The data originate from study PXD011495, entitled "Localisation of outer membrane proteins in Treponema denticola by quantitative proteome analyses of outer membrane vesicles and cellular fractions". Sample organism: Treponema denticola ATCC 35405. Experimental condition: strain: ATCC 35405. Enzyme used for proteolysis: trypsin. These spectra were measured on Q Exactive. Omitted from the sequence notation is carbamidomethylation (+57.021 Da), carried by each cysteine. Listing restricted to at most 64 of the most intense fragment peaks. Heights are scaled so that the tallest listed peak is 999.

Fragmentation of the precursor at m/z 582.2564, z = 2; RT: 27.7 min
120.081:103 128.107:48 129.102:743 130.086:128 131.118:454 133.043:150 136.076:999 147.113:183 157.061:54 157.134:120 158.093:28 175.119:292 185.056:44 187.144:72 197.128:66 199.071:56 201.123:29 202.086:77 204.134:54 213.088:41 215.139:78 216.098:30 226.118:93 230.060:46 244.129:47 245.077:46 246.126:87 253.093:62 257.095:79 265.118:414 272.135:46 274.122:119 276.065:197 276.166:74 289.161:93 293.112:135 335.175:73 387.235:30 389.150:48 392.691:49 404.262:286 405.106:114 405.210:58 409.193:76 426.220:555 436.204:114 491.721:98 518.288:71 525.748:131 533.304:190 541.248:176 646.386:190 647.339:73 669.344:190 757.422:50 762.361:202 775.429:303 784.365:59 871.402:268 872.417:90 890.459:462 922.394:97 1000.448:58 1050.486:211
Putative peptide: YESDKDHNR
Confidence: 99%
Molecular formula: C47H70N16O19
Bonds covered: 8 of 8
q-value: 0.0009
Protein: glutamate formimidoyltransferase (TDE_0296, Q73QZ7)
Organism: Treponema denticola
Neutral mass: 1162.498 Da
Residues whose order the peaks leave open: none
Fragment annotation:
mz,ion
175.119,y1
289.161,y2
426.220,y3
541.248,y4
669.344,y5
335.175,y5++
784.365,y6
392.691,y6++
871.402,y7
436.204,y7++
1000.448,y8
293.112,b2
158.093,y1-NH3
272.135,y2-NH3
409.193,y3-NH3
491.721,y8-H2O++
265.118,a2
136.076,imm(Y)